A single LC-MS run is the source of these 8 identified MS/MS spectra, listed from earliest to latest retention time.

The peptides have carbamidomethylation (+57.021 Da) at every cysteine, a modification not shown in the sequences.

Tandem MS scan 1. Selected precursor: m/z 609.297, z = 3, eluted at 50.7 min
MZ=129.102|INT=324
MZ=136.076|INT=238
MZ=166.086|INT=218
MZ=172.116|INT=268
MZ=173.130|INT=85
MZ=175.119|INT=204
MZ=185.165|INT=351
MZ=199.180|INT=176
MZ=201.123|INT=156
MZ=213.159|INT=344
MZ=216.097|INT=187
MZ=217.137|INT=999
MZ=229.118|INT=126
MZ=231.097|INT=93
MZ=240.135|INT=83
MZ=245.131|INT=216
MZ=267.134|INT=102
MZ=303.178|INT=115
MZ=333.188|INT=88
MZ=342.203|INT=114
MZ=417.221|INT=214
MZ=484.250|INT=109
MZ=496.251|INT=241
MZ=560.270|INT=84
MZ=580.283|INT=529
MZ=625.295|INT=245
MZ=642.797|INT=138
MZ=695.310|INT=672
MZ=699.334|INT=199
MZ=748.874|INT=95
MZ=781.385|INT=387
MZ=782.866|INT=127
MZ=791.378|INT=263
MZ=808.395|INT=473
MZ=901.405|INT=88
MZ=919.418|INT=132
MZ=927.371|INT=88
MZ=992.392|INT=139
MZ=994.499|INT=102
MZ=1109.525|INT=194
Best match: MINTEKDSVLDYNGAR (confidence 99%)
Chemical formula: C76H124N22O28S; Theoretical neutral mass: 1824.8676 Da; From protein: Protein disulfide isomerase (GL50803_0029487, E2RTR8); Residues: 93-108
Marked peaks:
MZ=129.102|INT=324 unassigned
MZ=136.076|INT=238 Y immonium
MZ=166.086|INT=218 unassigned
MZ=172.116|INT=268 unassigned
MZ=173.130|INT=85 unassigned
MZ=175.119|INT=204 y1
MZ=185.165|INT=351 int. VL-CO
MZ=199.180|INT=176 unassigned
MZ=201.123|INT=156 int. LD-CO
MZ=213.159|INT=344 int. VL
MZ=216.097|INT=187 int. NT
MZ=217.137|INT=999 a2
MZ=229.118|INT=126 int. LD
MZ=231.097|INT=93 int. TE
MZ=240.135|INT=83 unassigned
MZ=245.131|INT=216 b2
MZ=267.134|INT=102 unassigned
MZ=303.178|INT=115 y3
MZ=333.188|INT=88 unassigned
MZ=342.203|INT=114 unassigned
MZ=417.221|INT=214 y4
MZ=484.250|INT=109 unassigned
MZ=496.251|INT=241 unassigned
MZ=560.270|INT=84 unassigned
MZ=580.283|INT=529 y5
MZ=625.295|INT=245 unassigned
MZ=642.797|INT=138 unassigned
MZ=695.310|INT=672 y6
MZ=699.334|INT=199 unassigned
MZ=748.874|INT=95 unassigned
MZ=781.385|INT=387 unassigned
MZ=782.866|INT=127 y14-NH3(2+)
MZ=791.378|INT=263 y14(2+)
MZ=808.395|INT=473 y7
MZ=901.405|INT=88 b8-H2O
MZ=919.418|INT=132 b8
MZ=927.371|INT=88 unassigned
MZ=992.392|INT=139 unassigned
MZ=994.499|INT=102 y9
MZ=1109.525|INT=194 y10

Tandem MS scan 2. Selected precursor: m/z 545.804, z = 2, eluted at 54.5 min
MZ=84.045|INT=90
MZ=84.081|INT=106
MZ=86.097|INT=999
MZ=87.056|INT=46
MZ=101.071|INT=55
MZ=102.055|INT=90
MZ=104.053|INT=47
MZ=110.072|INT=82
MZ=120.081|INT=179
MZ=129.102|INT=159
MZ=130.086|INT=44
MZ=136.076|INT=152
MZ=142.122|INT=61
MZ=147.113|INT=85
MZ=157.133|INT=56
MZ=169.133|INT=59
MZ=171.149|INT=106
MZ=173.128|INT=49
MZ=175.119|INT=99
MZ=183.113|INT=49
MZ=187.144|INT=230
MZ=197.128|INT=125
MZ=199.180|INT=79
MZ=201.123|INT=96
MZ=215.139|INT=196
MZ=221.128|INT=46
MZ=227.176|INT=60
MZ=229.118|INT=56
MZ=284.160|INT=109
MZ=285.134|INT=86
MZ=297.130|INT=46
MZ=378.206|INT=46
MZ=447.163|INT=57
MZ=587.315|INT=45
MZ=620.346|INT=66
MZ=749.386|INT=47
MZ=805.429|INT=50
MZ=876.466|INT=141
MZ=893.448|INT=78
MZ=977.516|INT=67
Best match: LTADLDLTTK (confidence 90%)
Chemical formula: C47H83N11O18; Theoretical neutral mass: 1089.5918 Da; From protein: Ankyrin repeat protein 1 (GL50803_006081, A8BR70); Residues: 942-951
Marked peaks:
MZ=84.045|INT=90 unassigned
MZ=84.081|INT=106 K-NH3 immonium
MZ=86.097|INT=999 L/I immonium
MZ=87.056|INT=46 unassigned
MZ=101.071|INT=55 unassigned
MZ=102.055|INT=90 unassigned
MZ=104.053|INT=47 unassigned
MZ=110.072|INT=82 unassigned
MZ=120.081|INT=179 unassigned
MZ=129.102|INT=159 y1-H2O
MZ=130.086|INT=44 y1-NH3
MZ=136.076|INT=152 unassigned
MZ=142.122|INT=61 unassigned
MZ=147.113|INT=85 y1
MZ=157.133|INT=56 unassigned
MZ=169.133|INT=59 unassigned
MZ=171.149|INT=106 unassigned
MZ=173.128|INT=49 unassigned
MZ=175.119|INT=99 unassigned
MZ=183.113|INT=49 unassigned
MZ=187.144|INT=230 a2
MZ=197.128|INT=125 b2-H2O
MZ=199.180|INT=79 unassigned
MZ=201.123|INT=96 int. DL-CO
MZ=215.139|INT=196 b2
MZ=221.128|INT=46 unassigned
MZ=227.176|INT=60 unassigned
MZ=229.118|INT=56 int. DL
MZ=284.160|INT=109 unassigned
MZ=285.134|INT=86 unassigned
MZ=297.130|INT=46 unassigned
MZ=378.206|INT=46 unassigned
MZ=447.163|INT=57 unassigned
MZ=587.315|INT=45 unassigned
MZ=620.346|INT=66 unassigned
MZ=749.386|INT=47 unassigned
MZ=805.429|INT=50 y7
MZ=876.466|INT=141 y8
MZ=893.448|INT=78 unassigned
MZ=977.516|INT=67 y9

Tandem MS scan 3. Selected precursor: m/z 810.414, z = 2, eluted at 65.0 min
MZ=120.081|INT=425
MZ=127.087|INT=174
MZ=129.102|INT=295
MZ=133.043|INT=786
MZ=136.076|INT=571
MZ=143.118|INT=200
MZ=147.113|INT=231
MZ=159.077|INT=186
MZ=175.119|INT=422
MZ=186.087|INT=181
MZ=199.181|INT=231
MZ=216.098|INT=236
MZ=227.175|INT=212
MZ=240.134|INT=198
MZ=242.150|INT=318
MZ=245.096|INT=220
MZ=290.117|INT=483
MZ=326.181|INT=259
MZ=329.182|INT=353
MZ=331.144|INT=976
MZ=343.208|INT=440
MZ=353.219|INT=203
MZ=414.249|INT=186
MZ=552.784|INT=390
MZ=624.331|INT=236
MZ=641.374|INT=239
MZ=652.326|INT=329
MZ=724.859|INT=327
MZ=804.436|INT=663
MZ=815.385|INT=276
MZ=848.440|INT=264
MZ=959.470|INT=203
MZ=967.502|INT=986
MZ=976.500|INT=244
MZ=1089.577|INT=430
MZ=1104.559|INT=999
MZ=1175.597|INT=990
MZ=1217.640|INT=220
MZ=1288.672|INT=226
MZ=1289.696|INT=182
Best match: SAMLQLQTETQEIK (confidence 90%)
Chemical formula: C68H118N18O25S; Theoretical neutral mass: 1618.8236 Da; From protein: Vesicle-trafficking protein SEC22b (GL50803_009489, A0A644F5E3); Residues: 126-139
Marked peaks:
MZ=120.081|INT=425 unassigned
MZ=127.087|INT=174 unassigned
MZ=129.102|INT=295 y1-H2O
MZ=133.043|INT=786 unassigned
MZ=136.076|INT=571 unassigned
MZ=143.118|INT=200 unassigned
MZ=147.113|INT=231 y1
MZ=159.077|INT=186 b2
MZ=175.119|INT=422 unassigned
MZ=186.087|INT=181 unassigned
MZ=199.181|INT=231 unassigned
MZ=216.098|INT=236 unassigned
MZ=227.175|INT=212 unassigned
MZ=240.134|INT=198 unassigned
MZ=242.150|INT=318 unassigned
MZ=245.096|INT=220 unassigned
MZ=290.117|INT=483 b3
MZ=326.181|INT=259 unassigned
MZ=329.182|INT=353 unassigned
MZ=331.144|INT=976 unassigned
MZ=343.208|INT=440 unassigned
MZ=353.219|INT=203 unassigned
MZ=414.249|INT=186 unassigned
MZ=552.784|INT=390 unassigned
MZ=624.331|INT=236 unassigned
MZ=641.374|INT=239 unassigned
MZ=652.326|INT=329 unassigned
MZ=724.859|INT=327 unassigned
MZ=804.436|INT=663 unassigned
MZ=815.385|INT=276 unassigned
MZ=848.440|INT=264 y7
MZ=959.470|INT=203 y8-NH3
MZ=967.502|INT=986 unassigned
MZ=976.500|INT=244 y8
MZ=1089.577|INT=430 y9
MZ=1104.559|INT=999 unassigned
MZ=1175.597|INT=990 unassigned
MZ=1217.640|INT=220 y10
MZ=1288.672|INT=226 unassigned
MZ=1289.696|INT=182 unassigned
Another precursor seems to contribute: GLCIAHYYNLAPAR [z=2] - y1 175.12, b3 331.14, y3 343.21, y4 414.25, y6 641.37, b6 652.33, y7 804.44, b7 815.39, y8 967.50, y9 1104.56, y10 1175.60

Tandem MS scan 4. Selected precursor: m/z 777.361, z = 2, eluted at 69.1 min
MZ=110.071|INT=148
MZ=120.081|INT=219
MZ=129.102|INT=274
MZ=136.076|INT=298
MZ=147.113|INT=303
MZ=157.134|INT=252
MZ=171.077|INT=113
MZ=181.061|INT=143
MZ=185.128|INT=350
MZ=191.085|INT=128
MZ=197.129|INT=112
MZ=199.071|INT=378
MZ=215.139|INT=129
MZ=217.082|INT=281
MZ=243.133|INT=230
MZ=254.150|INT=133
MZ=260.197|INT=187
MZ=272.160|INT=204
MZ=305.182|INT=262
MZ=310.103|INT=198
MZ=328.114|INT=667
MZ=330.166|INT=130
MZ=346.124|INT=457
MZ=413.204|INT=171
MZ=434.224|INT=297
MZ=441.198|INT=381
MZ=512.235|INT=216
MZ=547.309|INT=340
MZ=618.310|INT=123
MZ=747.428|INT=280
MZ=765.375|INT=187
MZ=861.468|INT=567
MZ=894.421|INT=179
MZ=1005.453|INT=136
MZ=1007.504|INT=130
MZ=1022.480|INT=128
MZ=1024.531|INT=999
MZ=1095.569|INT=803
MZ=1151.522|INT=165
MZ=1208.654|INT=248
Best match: LASMEQEFNEDLK (confidence 99%)
Chemical formula: C66H104N16O25S; Theoretical neutral mass: 1552.7079 Da; From protein: Qc-SNARE 1 (GL50803_005927, A0A644EZU0); Residues: 192-204
Marked peaks:
MZ=110.071|INT=148 unassigned
MZ=120.081|INT=219 F immonium
MZ=129.102|INT=274 y1-H2O
MZ=136.076|INT=298 unassigned
MZ=147.113|INT=303 y1
MZ=157.134|INT=252 a2
MZ=171.077|INT=113 unassigned
MZ=181.061|INT=143 unassigned
MZ=185.128|INT=350 b2
MZ=191.085|INT=128 unassigned
MZ=197.129|INT=112 unassigned
MZ=199.071|INT=378 unassigned
MZ=215.139|INT=129 unassigned
MZ=217.082|INT=281 unassigned
MZ=243.133|INT=230 unassigned
MZ=254.150|INT=133 b3-H2O
MZ=260.197|INT=187 y2
MZ=272.160|INT=204 b3
MZ=305.182|INT=262 unassigned
MZ=310.103|INT=198 unassigned
MZ=328.114|INT=667 unassigned
MZ=330.166|INT=130 unassigned
MZ=346.124|INT=457 unassigned
MZ=413.204|INT=171 unassigned
MZ=434.224|INT=297 unassigned
MZ=441.198|INT=381 unassigned
MZ=512.235|INT=216 unassigned
MZ=547.309|INT=340 unassigned
MZ=618.310|INT=123 y5
MZ=747.428|INT=280 unassigned
MZ=765.375|INT=187 y6
MZ=861.468|INT=567 unassigned
MZ=894.421|INT=179 y7
MZ=1005.453|INT=136 y8-NH3
MZ=1007.504|INT=130 unassigned
MZ=1022.480|INT=128 y8
MZ=1024.531|INT=999 unassigned
MZ=1095.569|INT=803 unassigned
MZ=1151.522|INT=165 y9
MZ=1208.654|INT=248 unassigned
Another precursor seems to contribute: ESELAYNSIIESAK [z=2] - b2 217.08, y3 305.18, b3 346.12, y4 434.22, y5 547.31, y7 747.43, y8 861.47, y9 1024.53, y10 1095.57, y11 1208.65

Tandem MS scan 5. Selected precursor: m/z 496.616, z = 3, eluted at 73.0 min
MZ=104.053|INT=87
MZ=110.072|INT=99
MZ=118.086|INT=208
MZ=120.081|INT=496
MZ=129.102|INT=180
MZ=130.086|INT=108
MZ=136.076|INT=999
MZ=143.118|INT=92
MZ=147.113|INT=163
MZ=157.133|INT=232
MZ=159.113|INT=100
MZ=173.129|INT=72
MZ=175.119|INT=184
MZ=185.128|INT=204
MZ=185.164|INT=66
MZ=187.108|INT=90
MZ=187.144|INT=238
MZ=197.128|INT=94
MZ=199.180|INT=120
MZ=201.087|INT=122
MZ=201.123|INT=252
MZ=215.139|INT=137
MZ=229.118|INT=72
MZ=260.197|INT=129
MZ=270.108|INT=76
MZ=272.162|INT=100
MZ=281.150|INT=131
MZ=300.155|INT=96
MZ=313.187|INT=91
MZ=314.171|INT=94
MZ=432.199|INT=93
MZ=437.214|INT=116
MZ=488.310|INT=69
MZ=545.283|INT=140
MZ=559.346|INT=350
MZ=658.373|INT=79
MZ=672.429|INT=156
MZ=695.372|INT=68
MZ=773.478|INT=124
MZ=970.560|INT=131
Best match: IAESVSGATIAEVIK (confidence 99%)
Chemical formula: C65H114N16O23; Theoretical neutral mass: 1486.8243 Da; From protein: Cystatin (GL50803_0027918, A8BPS7); Residues: 26-40
Marked peaks:
MZ=104.053|INT=87 unassigned
MZ=110.072|INT=99 unassigned
MZ=118.086|INT=208 unassigned
MZ=120.081|INT=496 unassigned
MZ=129.102|INT=180 y1-H2O
MZ=130.086|INT=108 y1-NH3
MZ=136.076|INT=999 unassigned
MZ=143.118|INT=92 unassigned
MZ=147.113|INT=163 y1
MZ=157.133|INT=232 a2
MZ=159.113|INT=100 unassigned
MZ=173.129|INT=72 unassigned
MZ=175.119|INT=184 unassigned
MZ=185.128|INT=204 b2
MZ=185.164|INT=66 unassigned
MZ=187.108|INT=90 unassigned
MZ=187.144|INT=238 unassigned
MZ=197.128|INT=94 unassigned
MZ=199.180|INT=120 unassigned
MZ=201.087|INT=122 unassigned
MZ=201.123|INT=252 unassigned
MZ=215.139|INT=137 unassigned
MZ=229.118|INT=72 unassigned
MZ=260.197|INT=129 y2
MZ=270.108|INT=76 unassigned
MZ=272.162|INT=100 unassigned
MZ=281.150|INT=131 unassigned
MZ=300.155|INT=96 int. AEV
MZ=313.187|INT=91 unassigned
MZ=314.171|INT=94 b3
MZ=432.199|INT=93 unassigned
MZ=437.214|INT=116 unassigned
MZ=488.310|INT=69 y4
MZ=545.283|INT=140 unassigned
MZ=559.346|INT=350 y5
MZ=658.373|INT=79 unassigned
MZ=672.429|INT=156 y6
MZ=695.372|INT=68 unassigned
MZ=773.478|INT=124 y7
MZ=970.560|INT=131 y10-H2O

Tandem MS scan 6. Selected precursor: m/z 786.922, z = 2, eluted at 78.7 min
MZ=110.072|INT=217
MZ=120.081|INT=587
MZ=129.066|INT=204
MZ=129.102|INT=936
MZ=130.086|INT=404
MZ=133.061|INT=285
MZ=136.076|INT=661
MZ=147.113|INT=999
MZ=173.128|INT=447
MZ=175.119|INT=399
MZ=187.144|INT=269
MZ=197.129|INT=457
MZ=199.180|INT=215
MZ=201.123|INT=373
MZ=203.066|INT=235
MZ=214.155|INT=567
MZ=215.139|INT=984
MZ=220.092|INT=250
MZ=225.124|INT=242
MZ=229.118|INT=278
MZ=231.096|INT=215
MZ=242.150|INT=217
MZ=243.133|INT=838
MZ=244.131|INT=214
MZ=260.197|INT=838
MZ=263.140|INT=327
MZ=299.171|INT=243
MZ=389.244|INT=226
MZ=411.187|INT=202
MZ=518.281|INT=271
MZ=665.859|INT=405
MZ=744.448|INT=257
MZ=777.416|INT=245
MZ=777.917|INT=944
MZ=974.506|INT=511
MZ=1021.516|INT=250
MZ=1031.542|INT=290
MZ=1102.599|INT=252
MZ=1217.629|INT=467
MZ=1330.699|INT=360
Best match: ELLDKDDIIEELK (confidence 99%)
Chemical formula: C69H117N15O26; Theoretical neutral mass: 1571.8294 Da; From protein: Ankyrin repeat protein 1 (GL50803_0041212, A0A644EYT1); Residues: 914-926
Marked peaks:
MZ=110.072|INT=217 unassigned
MZ=120.081|INT=587 unassigned
MZ=129.066|INT=204 unassigned
MZ=129.102|INT=936 y1-H2O
MZ=130.086|INT=404 y1-NH3
MZ=133.061|INT=285 unassigned
MZ=136.076|INT=661 unassigned
MZ=147.113|INT=999 y1
MZ=173.128|INT=447 unassigned
MZ=175.119|INT=399 unassigned
MZ=187.144|INT=269 unassigned
MZ=197.129|INT=457 unassigned
MZ=199.180|INT=215 unassigned
MZ=201.123|INT=373 int. LD-CO
MZ=203.066|INT=235 unassigned
MZ=214.155|INT=567 unassigned
MZ=215.139|INT=984 a2
MZ=220.092|INT=250 unassigned
MZ=225.124|INT=242 b2-H2O
MZ=229.118|INT=278 int. LD
MZ=231.096|INT=215 unassigned
MZ=242.150|INT=217 unassigned
MZ=243.133|INT=838 b2
MZ=244.131|INT=214 int. DK
MZ=260.197|INT=838 y2
MZ=263.140|INT=327 unassigned
MZ=299.171|INT=243 unassigned
MZ=389.244|INT=226 y3
MZ=411.187|INT=202 unassigned
MZ=518.281|INT=271 y4
MZ=665.859|INT=405 y11(2+)
MZ=744.448|INT=257 y6
MZ=777.416|INT=245 unassigned
MZ=777.917|INT=944 p-H2O(2+)
MZ=974.506|INT=511 y8
MZ=1021.516|INT=250 unassigned
MZ=1031.542|INT=290 unassigned
MZ=1102.599|INT=252 y9
MZ=1217.629|INT=467 y10
MZ=1330.699|INT=360 y11

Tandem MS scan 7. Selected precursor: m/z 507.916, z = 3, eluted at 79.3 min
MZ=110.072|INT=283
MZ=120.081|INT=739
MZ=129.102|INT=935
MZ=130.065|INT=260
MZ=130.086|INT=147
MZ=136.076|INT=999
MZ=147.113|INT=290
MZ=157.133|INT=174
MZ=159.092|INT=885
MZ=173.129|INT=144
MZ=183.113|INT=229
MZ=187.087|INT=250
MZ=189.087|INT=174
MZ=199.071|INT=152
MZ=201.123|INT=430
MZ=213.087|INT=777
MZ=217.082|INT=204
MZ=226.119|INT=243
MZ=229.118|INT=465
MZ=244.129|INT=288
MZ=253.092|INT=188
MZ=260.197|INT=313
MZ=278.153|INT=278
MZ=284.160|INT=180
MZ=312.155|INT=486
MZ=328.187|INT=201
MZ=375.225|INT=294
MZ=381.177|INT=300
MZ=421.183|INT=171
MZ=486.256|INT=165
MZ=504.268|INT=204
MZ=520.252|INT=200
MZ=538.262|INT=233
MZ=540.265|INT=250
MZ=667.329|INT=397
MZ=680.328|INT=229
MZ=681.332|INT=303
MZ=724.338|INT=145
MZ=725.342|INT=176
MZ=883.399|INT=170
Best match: EVVPDVSEYEDKL (confidence 99%)
Chemical formula: C67H104N14O26; Theoretical neutral mass: 1520.7246 Da; From protein: Elongation factor 2 (GL50803_0017570, A8BU59); Residues: 886-898
Marked peaks:
MZ=110.072|INT=283 unassigned
MZ=120.081|INT=739 unassigned
MZ=129.102|INT=935 unassigned
MZ=130.065|INT=260 unassigned
MZ=130.086|INT=147 unassigned
MZ=136.076|INT=999 Y immonium
MZ=147.113|INT=290 unassigned
MZ=157.133|INT=174 unassigned
MZ=159.092|INT=885 unassigned
MZ=173.129|INT=144 unassigned
MZ=183.113|INT=229 unassigned
MZ=187.087|INT=250 unassigned
MZ=189.087|INT=174 unassigned
MZ=199.071|INT=152 unassigned
MZ=201.123|INT=430 a2
MZ=213.087|INT=777 unassigned
MZ=217.082|INT=204 unassigned
MZ=226.119|INT=243 unassigned
MZ=229.118|INT=465 b2
MZ=244.129|INT=288 unassigned
MZ=253.092|INT=188 unassigned
MZ=260.197|INT=313 y2
MZ=278.153|INT=278 unassigned
MZ=284.160|INT=180 unassigned
MZ=312.155|INT=486 int. VPD
MZ=328.187|INT=201 b3
MZ=375.225|INT=294 y3
MZ=381.177|INT=300 unassigned
MZ=421.183|INT=171 unassigned
MZ=486.256|INT=165 y4-H2O
MZ=504.268|INT=204 y4
MZ=520.252|INT=200 unassigned
MZ=538.262|INT=233 unassigned
MZ=540.265|INT=250 b5
MZ=667.329|INT=397 y5
MZ=680.328|INT=229 unassigned
MZ=681.332|INT=303 unassigned
MZ=724.338|INT=145 unassigned
MZ=725.342|INT=176 unassigned
MZ=883.399|INT=170 y7

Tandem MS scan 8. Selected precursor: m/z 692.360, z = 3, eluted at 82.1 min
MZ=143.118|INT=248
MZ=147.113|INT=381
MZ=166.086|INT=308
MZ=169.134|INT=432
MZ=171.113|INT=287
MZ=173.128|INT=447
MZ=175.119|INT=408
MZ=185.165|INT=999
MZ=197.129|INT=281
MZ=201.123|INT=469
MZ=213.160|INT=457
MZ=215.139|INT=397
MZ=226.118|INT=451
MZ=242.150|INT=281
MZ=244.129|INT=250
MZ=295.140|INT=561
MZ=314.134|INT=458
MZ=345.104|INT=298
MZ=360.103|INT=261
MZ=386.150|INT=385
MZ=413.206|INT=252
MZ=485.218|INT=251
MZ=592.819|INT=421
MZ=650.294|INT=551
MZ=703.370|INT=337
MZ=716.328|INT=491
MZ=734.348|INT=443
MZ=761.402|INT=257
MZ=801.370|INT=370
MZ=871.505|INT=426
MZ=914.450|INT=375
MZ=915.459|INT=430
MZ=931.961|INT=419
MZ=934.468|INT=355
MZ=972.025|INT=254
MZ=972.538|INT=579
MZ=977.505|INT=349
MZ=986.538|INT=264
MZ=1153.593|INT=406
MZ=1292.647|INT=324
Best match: VLNDDLLSDIGTKEQWTK (confidence 90%)
Chemical formula: C91H147N23O32; Theoretical neutral mass: 2074.0582 Da
Marked peaks:
MZ=143.118|INT=248 unassigned
MZ=147.113|INT=381 y1
MZ=166.086|INT=308 unassigned
MZ=169.134|INT=432 unassigned
MZ=171.113|INT=287 unassigned
MZ=173.128|INT=447 unassigned
MZ=175.119|INT=408 unassigned
MZ=185.165|INT=999 a2
MZ=197.129|INT=281 unassigned
MZ=201.123|INT=469 unassigned
MZ=213.160|INT=457 b2
MZ=215.139|INT=397 unassigned
MZ=226.118|INT=451 unassigned
MZ=242.150|INT=281 unassigned
MZ=244.129|INT=250 unassigned
MZ=295.140|INT=561 unassigned
MZ=314.134|INT=458 unassigned
MZ=345.104|INT=298 int. NDD
MZ=360.103|INT=261 unassigned
MZ=386.150|INT=385 unassigned
MZ=413.206|INT=252 unassigned
MZ=485.218|INT=251 unassigned
MZ=592.819|INT=421 unassigned
MZ=650.294|INT=551 unassigned
MZ=703.370|INT=337 y12(2+)
MZ=716.328|INT=491 unassigned
MZ=734.348|INT=443 unassigned
MZ=761.402|INT=257 unassigned
MZ=801.370|INT=370 unassigned
MZ=871.505|INT=426 unassigned
MZ=914.450|INT=375 unassigned
MZ=915.459|INT=430 unassigned
MZ=931.961|INT=419 y16(2+)
MZ=934.468|INT=355 unassigned
MZ=972.025|INT=254 unassigned
MZ=972.538|INT=579 unassigned
MZ=977.505|INT=349 y8
MZ=986.538|INT=264 unassigned
MZ=1153.593|INT=406 unassigned
MZ=1292.647|INT=324 y11

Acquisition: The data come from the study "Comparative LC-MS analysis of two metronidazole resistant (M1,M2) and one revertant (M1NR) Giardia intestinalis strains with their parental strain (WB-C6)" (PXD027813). Species: Giardia lamblia ATCC 50803. Sample conditions: material: trophozoite cells; medium: TYI-S-33; strain: WB-C6; genotype: parental, metronidazole sensitive. The proteins were cleaved with trypsin. The instrument in this experiment was Q Exactive Plus; ions were fragmented by HCD.